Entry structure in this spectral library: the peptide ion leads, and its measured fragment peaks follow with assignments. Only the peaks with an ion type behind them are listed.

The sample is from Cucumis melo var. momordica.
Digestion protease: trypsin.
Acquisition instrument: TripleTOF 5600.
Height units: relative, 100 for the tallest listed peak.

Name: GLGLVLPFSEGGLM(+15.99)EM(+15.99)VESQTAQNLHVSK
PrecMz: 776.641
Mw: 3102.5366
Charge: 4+
mzs: [997.548, 896.494, 1341.670, 440.286, 1212.632, 341.218, 228.135, 412.294, 143.117, 171.113, 470.274, 120.082, 697.401, 1323.638, 1125.600, 313.225, 825.456, 1440.755, 553.369, 234.145, 270.183, 1195.595, 583.357, 333.213, 332.160, 461.202]
intensities: [100, 78, 77, 72, 67, 63, 56, 51, 48, 47, 43, 43, 37, 37, 36, 35, 33, 32, 32, 30, 24, 23, 20, 20, 19, 18]
annotation: ["y(9)", "y(8)", "y(12)", "b(5)", "y(11)", "b(4)", "b(3)", "a(5)", "a(2)", "b(2)", "y(4)", "immonium F", "y(6)", "y(24)-H2O++", "y(10)", "a(4)", "y(7)", "y(13)", "b(6)", "y(2)", "int(GLV)", "y(11)-NH3", "y(5)", "y(3)", "int(PFS)", "int(PFSE)"]
Reliability: firm

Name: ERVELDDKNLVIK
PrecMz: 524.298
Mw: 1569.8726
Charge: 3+
mzs: [1570.881, 742.373, 829.519, 147.113, 129.103, 857.402, 514.262, 586.395, 1212.615, 260.200, 985.498, 627.348, 1081.526, 839.401]
intensities: [100, 76, 34, 32, 29, 23, 22, 20, 19, 16, 13, 9, 6, 5]
annotation: ["p", "b(6)", "y(7)", "y(1)", "y(1)-H2O", "b(7)", "b(4)", "y(5)", "b(10)", "y(2)", "b(8)", "b(5)", "b(9)-H2O", "b(7)-H2O"]
Reliability: firm

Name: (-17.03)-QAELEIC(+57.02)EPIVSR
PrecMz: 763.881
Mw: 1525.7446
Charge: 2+
mzs: [860.429, 973.517, 425.202, 554.244, 243.135, 571.352, 1102.559, 397.212, 487.268, 599.326, 262.150, 667.335, 842.409, 361.223]
intensities: [100, 77, 31, 29, 26, 24, 24, 21, 21, 19, 18, 18, 11, 11]
annotation: ["y(7)", "y(8)", "b(4)", "b(5)", "int(EL)", "y(5)", "y(9)", "a(4)", "y(8)++", "y(10)-H2O++", "y(2)", "b(6)", "y(7)-H2O", "y(3)"]
Reliability: firm

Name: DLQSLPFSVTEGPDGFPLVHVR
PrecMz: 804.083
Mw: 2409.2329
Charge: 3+
mzs: [1193.647, 720.450, 1423.729, 426.197, 1853.953, 201.123, 1136.618, 1322.678, 357.179, 924.541, 229.120, 444.207, 539.277, 661.322, 867.517, 245.128, 217.134, 557.289, 1835.938, 783.401, 532.277]
intensities: [100, 97, 82, 80, 79, 54, 53, 41, 38, 36, 28, 26, 17, 15, 15, 14, 11, 10, 10, 9, 8]
annotation: ["y(11)", "y(6)", "y(13)", "b(4)-H2O", "y(17)", "a(2)", "y(10)", "y(12)", "b(3)", "y(8)", "b(2)", "b(4)", "b(5)-H2O", "int(PFSVTE)", "y(7)", "int(PF)", "int(PF-CO)", "b(5)", "y(17)-H2O", "b(7)-H2O", "int(PFSVT)"]
Reliability: firm